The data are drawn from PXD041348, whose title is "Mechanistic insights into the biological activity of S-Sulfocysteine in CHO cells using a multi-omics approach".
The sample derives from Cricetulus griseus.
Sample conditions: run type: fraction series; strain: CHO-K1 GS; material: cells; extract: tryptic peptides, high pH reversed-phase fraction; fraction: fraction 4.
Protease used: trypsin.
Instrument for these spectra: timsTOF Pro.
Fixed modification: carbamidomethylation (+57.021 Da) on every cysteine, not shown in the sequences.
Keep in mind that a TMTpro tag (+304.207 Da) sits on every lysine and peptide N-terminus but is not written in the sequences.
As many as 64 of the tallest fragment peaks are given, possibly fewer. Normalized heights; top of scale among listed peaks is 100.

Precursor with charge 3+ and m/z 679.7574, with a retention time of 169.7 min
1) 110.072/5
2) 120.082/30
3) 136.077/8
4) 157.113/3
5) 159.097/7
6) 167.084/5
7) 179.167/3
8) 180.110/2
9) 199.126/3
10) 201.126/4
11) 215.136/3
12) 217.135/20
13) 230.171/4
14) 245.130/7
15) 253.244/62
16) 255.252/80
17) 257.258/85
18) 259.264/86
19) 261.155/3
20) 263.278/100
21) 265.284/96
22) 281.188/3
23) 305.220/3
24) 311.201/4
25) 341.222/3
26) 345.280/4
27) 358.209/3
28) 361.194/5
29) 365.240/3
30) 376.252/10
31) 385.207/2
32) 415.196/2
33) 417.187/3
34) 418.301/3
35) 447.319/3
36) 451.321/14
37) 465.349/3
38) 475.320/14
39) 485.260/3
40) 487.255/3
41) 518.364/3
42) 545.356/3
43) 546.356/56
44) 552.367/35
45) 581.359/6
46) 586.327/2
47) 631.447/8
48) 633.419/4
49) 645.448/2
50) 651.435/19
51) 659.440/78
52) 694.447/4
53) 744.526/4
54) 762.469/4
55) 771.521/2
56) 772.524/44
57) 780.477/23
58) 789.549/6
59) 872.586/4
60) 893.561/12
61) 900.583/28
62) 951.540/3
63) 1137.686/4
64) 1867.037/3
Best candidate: AVALLQPFLEVTK
Chance of being right: 0.99
PTMs: only the fixed ones | Matched intensity: 38% | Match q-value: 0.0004 | Neutral mass: 2036.250 Da | Specificity: one end was not made by the enzyme | Order not fixed by the main ion series: P7-F8
Matched peaks:
1) 110.072/5 ?
2) 120.082/30 F immonium
3) 136.077/8 ?
4) 157.113/3 ?
5) 159.097/7 ?
6) 167.084/5 ?
7) 179.167/3 ?
8) 180.110/2 ?
9) 199.126/3 ?
10) 201.126/4 ?
11) 215.136/3 ?
12) 217.135/20 ?
13) 230.171/4 ?
14) 245.130/7 ?
15) 253.244/62 ?
16) 255.252/80 ?
17) 257.258/85 ?
18) 259.264/86 ?
19) 261.155/3 ?
20) 263.278/100 ?
21) 265.284/96 ?
22) 281.188/3 ?
23) 305.220/3 ?
24) 311.201/4 ?
25) 341.222/3 ?
26) 345.280/4 ?
27) 358.209/3 int(PFL)
28) 361.194/5 ?
29) 365.240/3 ?
30) 376.252/10 b1
31) 385.207/2 ?
32) 415.196/2 ?
33) 417.187/3 ?
34) 418.301/3 ?
35) 447.319/3 ?
36) 451.321/14 y1
37) 465.349/3 ?
38) 475.320/14 b2
39) 485.260/3 ?
40) 487.255/3 int(PFLE)
41) 518.364/3 a3
42) 545.356/3 ?
43) 546.356/56 b3
44) 552.367/35 y2
45) 581.359/6 ?
46) 586.327/2 int(PFLEV)
47) 631.447/8 a4
48) 633.419/4 y3-H2O
49) 645.448/2 ?
50) 651.435/19 y3
51) 659.440/78 b4
52) 694.447/4 ?
53) 744.526/4 a5
54) 762.469/4 y4-H2O
55) 771.521/2 ?
56) 772.524/44 b5
57) 780.477/23 y4
58) 789.549/6 ?
59) 872.586/4 a6
60) 893.561/12 y5
61) 900.583/28 b6
62) 951.540/3 ?
63) 1137.686/4 y7
64) 1867.037/3 ?